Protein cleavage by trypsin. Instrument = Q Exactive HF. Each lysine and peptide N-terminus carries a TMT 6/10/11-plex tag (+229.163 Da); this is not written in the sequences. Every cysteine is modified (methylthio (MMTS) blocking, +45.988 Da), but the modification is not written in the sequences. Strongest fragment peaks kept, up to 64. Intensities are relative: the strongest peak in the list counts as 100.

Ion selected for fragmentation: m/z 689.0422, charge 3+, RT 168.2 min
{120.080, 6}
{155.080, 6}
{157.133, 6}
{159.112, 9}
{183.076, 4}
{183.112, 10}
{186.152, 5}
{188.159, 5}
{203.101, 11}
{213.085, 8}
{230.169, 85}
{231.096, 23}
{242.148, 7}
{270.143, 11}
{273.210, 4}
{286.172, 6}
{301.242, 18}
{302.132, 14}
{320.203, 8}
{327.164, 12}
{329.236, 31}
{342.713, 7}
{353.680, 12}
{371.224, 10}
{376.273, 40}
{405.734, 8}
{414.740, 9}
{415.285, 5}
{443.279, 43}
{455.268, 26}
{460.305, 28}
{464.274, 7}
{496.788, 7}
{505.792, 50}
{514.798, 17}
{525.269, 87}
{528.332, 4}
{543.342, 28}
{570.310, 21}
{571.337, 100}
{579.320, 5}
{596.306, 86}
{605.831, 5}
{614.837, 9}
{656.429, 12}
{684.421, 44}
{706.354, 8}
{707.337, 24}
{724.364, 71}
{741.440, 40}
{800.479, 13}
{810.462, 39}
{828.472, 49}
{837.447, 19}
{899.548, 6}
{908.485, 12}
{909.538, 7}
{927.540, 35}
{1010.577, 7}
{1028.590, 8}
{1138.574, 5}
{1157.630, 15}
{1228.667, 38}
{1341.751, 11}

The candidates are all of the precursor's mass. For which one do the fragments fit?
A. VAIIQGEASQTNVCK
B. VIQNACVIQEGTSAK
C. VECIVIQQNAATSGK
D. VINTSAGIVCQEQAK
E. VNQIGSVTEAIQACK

Option E. Counting the matched b and y ions gives 3 for A, 3 for B, 2 for C, 2 for D and 18 for E.

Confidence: 99%
What each peak is: 376.273 is y1+ | 525.269 is y2+ | 596.306 is y3+ | 724.364 is y4+ | 837.447 is y5+ | 908.485 is y6+ | 1138.574 is y8+ | 329.236 is b1+ | 443.279 is b2+ | 571.337 is b3+ | 684.421 is b4+ | 741.440 is b5+ | 828.472 is b6+ | 927.540 is b7+ | 1028.590 is b8+ | 1157.630 is b9+ | 1228.667 is b10+ | 1341.751 is b11+ | 706.354 is y4-H2O+ | 707.337 is y4-NH3+ | 810.462 is b6-H2O+ | 909.538 is b7-H2O+ | 1010.577 is b8-H2O+ | 301.242 is a1+ | 415.285 is a2+ | 543.342 is a3+ | 656.429 is a4+ | 800.479 is a6+ | 899.548 is a7+ | 203.101 is internal-TE-CO | 213.085 is internal-TE-H2O | 231.096 is internal-TE | 242.148 is internal-QI | 302.132 is internal-TEA | 230.169 is cleaved tag